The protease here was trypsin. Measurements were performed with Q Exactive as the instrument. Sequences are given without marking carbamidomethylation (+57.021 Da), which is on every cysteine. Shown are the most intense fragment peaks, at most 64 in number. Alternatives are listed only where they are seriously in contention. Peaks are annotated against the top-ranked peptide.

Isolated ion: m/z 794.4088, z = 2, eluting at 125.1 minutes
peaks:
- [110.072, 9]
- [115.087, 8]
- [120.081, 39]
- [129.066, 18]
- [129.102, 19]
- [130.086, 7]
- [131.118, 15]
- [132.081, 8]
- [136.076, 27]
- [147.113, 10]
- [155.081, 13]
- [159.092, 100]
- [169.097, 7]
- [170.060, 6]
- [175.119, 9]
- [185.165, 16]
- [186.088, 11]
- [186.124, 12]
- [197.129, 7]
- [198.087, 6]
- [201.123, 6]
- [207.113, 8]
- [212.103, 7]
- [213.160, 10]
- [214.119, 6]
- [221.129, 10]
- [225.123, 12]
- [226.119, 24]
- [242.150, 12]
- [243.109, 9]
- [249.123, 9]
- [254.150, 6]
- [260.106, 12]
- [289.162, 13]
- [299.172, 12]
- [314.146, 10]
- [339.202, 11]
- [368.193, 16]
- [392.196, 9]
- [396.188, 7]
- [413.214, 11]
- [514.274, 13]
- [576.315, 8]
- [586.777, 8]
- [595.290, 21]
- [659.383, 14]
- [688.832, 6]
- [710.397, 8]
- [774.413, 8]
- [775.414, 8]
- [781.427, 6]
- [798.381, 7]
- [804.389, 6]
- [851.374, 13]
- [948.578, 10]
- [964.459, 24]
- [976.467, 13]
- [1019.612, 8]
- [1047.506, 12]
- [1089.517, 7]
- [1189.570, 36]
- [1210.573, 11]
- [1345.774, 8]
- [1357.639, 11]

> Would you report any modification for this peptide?
No reportable modification.

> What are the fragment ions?
- 129.102: y1-H2O
- 130.086: y1-NH3
- 147.113: y1
- 159.092: imm W
- 185.165: a2
- 213.160: b2
- 299.172: AIN internal
- 339.202: PQL internal
- 392.196: y3
- 576.315: y5
- 586.777: y10-NH3²⁺
- 595.290: y10²⁺
- 851.374: y7
- 964.459: y8
- 1189.570: y10
- 1357.639: y11-H2O

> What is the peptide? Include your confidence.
{"VLWPQLCDAINMK": "secure, 99%"}
Probably co-isolated: AGANVMQTFTFYASDDKLENR, charge 3, m/z 793.37; its peaks: b2 129.066, y1 175.119, y2 289.162, b4 314.146, b5 413.214, y5 659.383, y6 774.413, y8 976.467, y9 1047.506, y10 1210.573